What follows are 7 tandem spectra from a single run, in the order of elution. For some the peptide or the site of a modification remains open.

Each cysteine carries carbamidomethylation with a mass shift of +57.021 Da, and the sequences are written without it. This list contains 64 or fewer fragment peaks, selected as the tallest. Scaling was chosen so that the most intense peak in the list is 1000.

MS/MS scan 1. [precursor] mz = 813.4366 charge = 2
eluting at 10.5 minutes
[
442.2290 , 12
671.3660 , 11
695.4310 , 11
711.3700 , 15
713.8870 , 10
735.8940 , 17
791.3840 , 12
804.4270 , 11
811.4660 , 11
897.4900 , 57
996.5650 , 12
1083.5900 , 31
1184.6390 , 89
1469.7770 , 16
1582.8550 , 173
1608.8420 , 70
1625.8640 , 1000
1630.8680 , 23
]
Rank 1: GVEGVTSVSDK[+43.0058]LHVR
ID confidence: 0.35
Interpreted peaks: 442.2290: b(5); 695.4310: y(5); 711.3700: b(8)-H2O; 804.4270: p-H2O++; 897.4900: y(7); 996.5650: y(8); 1083.5900: y(9); 1184.6390: y(10); 1469.7770: y(13); 1625.8640: p

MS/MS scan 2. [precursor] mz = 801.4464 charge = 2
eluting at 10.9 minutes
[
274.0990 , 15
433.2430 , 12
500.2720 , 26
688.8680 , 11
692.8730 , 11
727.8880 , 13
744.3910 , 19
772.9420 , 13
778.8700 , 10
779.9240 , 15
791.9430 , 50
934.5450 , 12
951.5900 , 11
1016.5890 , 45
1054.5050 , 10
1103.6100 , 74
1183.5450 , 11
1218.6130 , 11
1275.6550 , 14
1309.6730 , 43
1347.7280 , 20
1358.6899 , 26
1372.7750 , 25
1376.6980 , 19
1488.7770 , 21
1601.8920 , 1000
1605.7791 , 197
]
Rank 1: IDLLDKVEAEEKAK via the M+1 peak
ID confidence: 0.60
Interpreted peaks: 727.8880: b(13)++; 744.3910: y(13)++; 791.9430: p-H2O++; 1372.7750: y(12)

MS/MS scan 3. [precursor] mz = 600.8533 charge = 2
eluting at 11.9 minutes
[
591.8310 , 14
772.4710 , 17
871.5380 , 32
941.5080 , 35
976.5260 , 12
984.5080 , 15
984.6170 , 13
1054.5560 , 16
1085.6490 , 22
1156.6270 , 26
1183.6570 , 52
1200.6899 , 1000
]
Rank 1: DTLVNRIELK
ID confidence: 0.90
Interpreted peaks: 772.4710: y(6); 871.5380: y(7); 941.5080: b(8); 984.6170: y(8); 1200.6899: p

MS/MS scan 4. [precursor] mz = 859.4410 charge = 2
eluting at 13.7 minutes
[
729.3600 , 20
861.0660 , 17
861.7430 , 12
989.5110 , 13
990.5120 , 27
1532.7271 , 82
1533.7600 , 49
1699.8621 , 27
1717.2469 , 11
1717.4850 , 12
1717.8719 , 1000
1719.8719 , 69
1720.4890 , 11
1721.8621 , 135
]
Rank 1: GKPMDTVPLVMMAAT[+27.9949]K
ID confidence: 0.30
Interpreted peaks: 729.3600: b(7); 989.5110: y(9); 1532.7271: y(14); 1717.8719: p

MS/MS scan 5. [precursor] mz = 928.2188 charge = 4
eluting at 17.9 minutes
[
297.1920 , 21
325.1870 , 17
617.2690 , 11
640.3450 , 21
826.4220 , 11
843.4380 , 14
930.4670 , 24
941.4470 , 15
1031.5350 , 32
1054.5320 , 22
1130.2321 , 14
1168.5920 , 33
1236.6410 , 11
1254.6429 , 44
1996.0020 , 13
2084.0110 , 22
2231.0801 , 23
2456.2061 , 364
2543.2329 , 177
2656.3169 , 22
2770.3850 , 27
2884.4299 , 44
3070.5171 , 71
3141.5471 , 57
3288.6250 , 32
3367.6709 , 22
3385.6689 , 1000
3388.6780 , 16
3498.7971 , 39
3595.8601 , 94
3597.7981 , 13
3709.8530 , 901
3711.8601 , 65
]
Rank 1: EVETPMMQVIPGGAAARPFITHHNALDLDM[+15.9949]YLR
ID confidence: 0.60
Interpreted peaks: 826.4220: y(6); 941.4470: y(7); 1054.5320: y(8); 2656.3169: b(25); 2884.4299: b(27); 3709.8530: p

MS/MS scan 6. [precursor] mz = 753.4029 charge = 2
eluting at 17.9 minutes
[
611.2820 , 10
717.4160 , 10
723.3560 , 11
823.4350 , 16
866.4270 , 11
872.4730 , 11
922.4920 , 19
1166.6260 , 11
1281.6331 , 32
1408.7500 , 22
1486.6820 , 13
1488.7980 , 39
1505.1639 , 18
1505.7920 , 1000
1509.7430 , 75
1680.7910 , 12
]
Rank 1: PKDGSVVVLGYTDR
ID confidence: 0.90
Interpreted peaks: 611.2820: y(5); 823.4350: y(7); 922.4920: y(8); 1408.7500: y(13); 1505.7920: p

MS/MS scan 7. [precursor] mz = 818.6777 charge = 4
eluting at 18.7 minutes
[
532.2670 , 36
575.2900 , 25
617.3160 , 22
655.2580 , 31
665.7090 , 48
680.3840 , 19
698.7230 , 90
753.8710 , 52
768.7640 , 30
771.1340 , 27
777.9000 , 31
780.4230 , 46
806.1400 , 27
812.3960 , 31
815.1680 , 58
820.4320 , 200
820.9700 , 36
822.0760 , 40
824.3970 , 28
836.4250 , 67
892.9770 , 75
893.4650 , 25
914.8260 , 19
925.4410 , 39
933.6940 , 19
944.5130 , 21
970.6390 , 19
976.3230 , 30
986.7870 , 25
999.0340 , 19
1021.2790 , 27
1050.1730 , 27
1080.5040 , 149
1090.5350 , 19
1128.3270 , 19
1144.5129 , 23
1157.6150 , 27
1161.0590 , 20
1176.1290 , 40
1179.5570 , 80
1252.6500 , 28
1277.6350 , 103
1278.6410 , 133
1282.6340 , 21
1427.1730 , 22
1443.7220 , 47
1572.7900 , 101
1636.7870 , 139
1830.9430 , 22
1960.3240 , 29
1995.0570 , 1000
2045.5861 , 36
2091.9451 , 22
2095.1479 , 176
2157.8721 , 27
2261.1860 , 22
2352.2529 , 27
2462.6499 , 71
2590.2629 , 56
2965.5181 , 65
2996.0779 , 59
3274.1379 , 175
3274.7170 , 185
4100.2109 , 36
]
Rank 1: unknown

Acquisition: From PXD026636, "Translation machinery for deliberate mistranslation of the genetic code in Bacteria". The specimen is from Escherichia coli. Affinity-purified GFP-mCherry from E. coli; reduction, alkylation, trypsin and chymotrypsin digestion; nanoElute nanoLC on 15 cm C18 column, 21 min gradient; timsTOF Pro with trapped ion mobility. Sample conditions: material: affinity-purified GFP-mCherry reporter protein; extract: trypsin and chymotrypsin digest. Peptides were produced with trypsin as the protease. The spectra were recorded on timsTOF Pro.